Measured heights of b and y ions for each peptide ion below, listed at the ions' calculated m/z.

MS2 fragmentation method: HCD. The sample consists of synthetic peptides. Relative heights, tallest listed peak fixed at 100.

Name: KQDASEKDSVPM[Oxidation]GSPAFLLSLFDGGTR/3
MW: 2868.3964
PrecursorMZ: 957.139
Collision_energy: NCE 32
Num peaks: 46
175.12 9 y1
257.16 6 b2
276.17 2 y2
333.19 3 y3
372.19 8 b3
390.21 76 y4
443.22 7 b4
451.71 2 b8²⁺
495.23 4 b9²⁺
505.24 15 y5
530.26 4 b5
544.76 5 b10²⁺
593.29 3 b11²⁺
652.30 34 y6
659.30 13 b6
666.81 4 b12²⁺
695.32 3 b13²⁺
697.38 12 y13²⁺
738.84 19 b14²⁺
765.39 28 y7
787.39 12 b7
822.88 11 b16²⁺
852.42 100 y8
891.45 51 y17²⁺
896.41 11 b17²⁺
902.42 9 b8
952.96 8 b18²⁺
965.51 91 y9
989.45 9 b9
1009.50 4 b19²⁺
1078.59 51 y10
1088.52 77 b10
1109.56 2 b21²⁺
1185.57 2 b11
1225.66 45 y11
1296.69 16 y12
1332.61 2 b12
1371.16 2 y26²⁺
1389.63 2 b13
1393.75 96 y13
1476.66 9 b14
1480.78 7 y14
1537.80 17 y15
1573.72 2 b15
1684.84 2 y16
1781.89 8 y17

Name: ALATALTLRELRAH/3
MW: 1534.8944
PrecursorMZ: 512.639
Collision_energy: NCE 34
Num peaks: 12
156.08 5 y1
185.13 20 b2
227.11 2 y2
256.17 2 b3
496.30 3 y4
498.29 2 y8²⁺
554.83 7 y9²⁺
590.35 15 y10²⁺
625.34 1 y5
640.88 35 y11²⁺
676.39 100 y12²⁺
732.94 5 y13²⁺

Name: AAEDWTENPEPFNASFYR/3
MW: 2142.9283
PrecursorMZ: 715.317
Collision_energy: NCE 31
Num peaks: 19
143.08 10 b2
175.12 10 y1
243.13 3 y3²⁺
272.12 6 b3
338.18 3 y2
387.15 7 b4
501.25 21 y8²⁺
572.28 4 y4
573.23 5 b5
614.29 3 y10²⁺
643.32 9 y5
674.28 3 b6
757.36 35 y6
803.32 3 b7
904.43 18 y7
917.36 15 b8
1001.48 100 y8
1227.58 8 y10
1341.62 3 y11

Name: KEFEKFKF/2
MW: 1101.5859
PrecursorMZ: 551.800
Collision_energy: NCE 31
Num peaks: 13
166.09 12 y1
258.14 17 b2
294.18 33 y2
405.21 33 b3
441.25 12 y3
469.26 100 b7²⁺
534.26 23 b4
569.34 19 y4
662.35 15 b5
698.39 15 y5
809.42 52 b6
845.46 63 y6
974.50 58 y7

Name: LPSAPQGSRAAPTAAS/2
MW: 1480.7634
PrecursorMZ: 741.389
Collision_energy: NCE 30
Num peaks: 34
106.05 3 y1
177.09 8 y2
211.14 27 b2
248.12 3 y3
298.18 32 b3
369.21 52 b4
446.22 38 y5
466.27 2 b5
483.26 1 b10²⁺
517.26 4 y6
518.78 6 b11²⁺
557.29 36 y12²⁺
567.31 3 b12²⁺
588.30 5 y7
592.80 6 y13²⁺
594.32 4 b6
617.83 14 b13²⁺
636.32 1 y14²⁺
651.35 1 b7
653.35 27 b14²⁺
684.85 57 y15²⁺
688.87 28 b15²⁺
744.40 2 y8
831.43 3 y9
888.45 11 y10
965.52 3 b10
1016.51 6 y11
1036.55 22 b11
1113.56 100 y12
1184.60 11 y13
1234.65 2 b13
1271.63 26 y14
1305.69 2 b14
1368.69 4 y15

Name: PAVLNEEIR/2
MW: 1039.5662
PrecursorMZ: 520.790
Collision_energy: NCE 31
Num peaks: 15
169.10 100 b2
175.12 10 y1
268.17 57 b3
288.20 19 y2
381.25 8 b4
417.25 9 y3
436.75 2 y7²⁺
495.29 2 b5
546.29 12 y4
624.34 1 b6
660.33 55 y5
753.38 4 b7
773.42 79 y6
872.48 74 y7
943.52 48 y8

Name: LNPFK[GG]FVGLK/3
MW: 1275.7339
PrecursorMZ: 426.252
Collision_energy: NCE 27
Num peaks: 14
147.11 11 y1
228.13 27 b2
260.20 3 y2
317.22 18 y3
403.25 2 y6²⁺
416.29 11 y4
472.26 1 b4
476.78 4 y7²⁺
525.31 100 y8²⁺
563.36 18 y5
582.33 4 y9²⁺
805.49 9 y6
861.46 1 b6
952.56 9 y7

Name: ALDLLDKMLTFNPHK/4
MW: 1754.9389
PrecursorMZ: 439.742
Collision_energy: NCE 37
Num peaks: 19
147.11 16 y1
185.13 22 b2
284.17 42 y2
300.16 20 b3
321.67 2 y5²⁺
372.20 2 y6²⁺
381.22 100 y3
413.24 7 b4
495.27 16 y4
558.31 6 y9²⁺
615.82 5 y10²⁺
642.34 29 y5
672.36 6 y11²⁺
743.38 48 y6
856.47 41 y7
900.49 3 b8
987.51 29 y8
1115.60 5 y9
1230.63 2 y10